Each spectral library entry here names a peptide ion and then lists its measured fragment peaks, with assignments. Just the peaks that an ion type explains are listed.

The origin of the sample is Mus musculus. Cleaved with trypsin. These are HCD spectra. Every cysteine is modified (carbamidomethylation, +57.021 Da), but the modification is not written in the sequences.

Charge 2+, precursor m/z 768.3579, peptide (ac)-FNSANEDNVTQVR
120.08 49 imm. F
162.09 82 a1
175.12 61 y1
202.08 14 internal NS
274.19 30 y2
276.13 9 a2
286.12 32 b2-H2O
287.10 13 b2-NH3
304.13 58 b2
373.15 46 b3-H2O
391.16 36 b3
402.25 28 y3
444.19 13 b4-H2O
485.28 46 y4-H2O
503.29 81 y4
602.36 17 y5
716.41 56 y6
831.43 72 y7
942.46 16 y8-H2O
960.47 57 y8
1057.49 19 y9-NH3
1074.52 100 y9
1128.52 9 y10-NH3
1145.56 47 y10
1215.56 15 y11-NH3
1232.59 71 y11
1346.62 10 y12
Match probability: 85%